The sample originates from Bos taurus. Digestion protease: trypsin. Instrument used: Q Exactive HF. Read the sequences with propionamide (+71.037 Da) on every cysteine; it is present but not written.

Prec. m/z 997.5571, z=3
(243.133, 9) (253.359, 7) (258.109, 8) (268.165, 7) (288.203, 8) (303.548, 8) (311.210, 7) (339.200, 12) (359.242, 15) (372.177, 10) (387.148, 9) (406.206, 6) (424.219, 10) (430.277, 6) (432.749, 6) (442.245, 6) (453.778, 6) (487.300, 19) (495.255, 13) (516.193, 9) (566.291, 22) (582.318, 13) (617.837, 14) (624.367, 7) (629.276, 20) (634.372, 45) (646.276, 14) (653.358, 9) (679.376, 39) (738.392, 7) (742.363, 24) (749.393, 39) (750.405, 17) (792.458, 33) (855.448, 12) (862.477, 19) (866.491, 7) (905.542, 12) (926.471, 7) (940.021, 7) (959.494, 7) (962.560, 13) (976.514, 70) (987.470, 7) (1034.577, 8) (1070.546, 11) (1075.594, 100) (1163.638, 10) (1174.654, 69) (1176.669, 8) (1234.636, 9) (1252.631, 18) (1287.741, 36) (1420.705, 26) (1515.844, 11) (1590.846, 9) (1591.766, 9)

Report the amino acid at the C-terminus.
That is arginine (R).

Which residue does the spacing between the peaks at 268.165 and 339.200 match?
The gap equals 71.035 and corresponds to alanine (A), which has a residue mass of 71.037.

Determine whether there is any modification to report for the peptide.
Modifications to report: none.

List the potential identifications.
- AVPAPSAAALLLEEAADLLVVNLDFGAALR (0.99)

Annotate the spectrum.
243.13 (int. LE), 258.11 (int. AAD), 268.17 (b3), 288.20 (y2), 311.21 (a4), 339.20 (b4), 359.24 (y3), 372.18 (int. LEE), 387.15 (int. EAAD), 424.22 (int. PAPSA), 430.28 (y4), 487.30 (y5), 495.26 (int. PAPSAA), 634.37 (y6), 749.39 (y7), 862.48 (y8), 959.49 (y9-17), 962.56 (b11), 976.51 (y9), 1075.59 (y10), 1163.64 (y22^2), 1174.65 (y11), 1287.74 (y12), 1515.84 (y14), 1590.85 (b17)

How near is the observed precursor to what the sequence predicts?
From the calculated m/z, 997.5569, an error of +0.2 ppm follows.

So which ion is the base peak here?
Ion y10 is the peak at m/z 1075.594: the last 10 residues (VNLDFGAALR), charge 1+.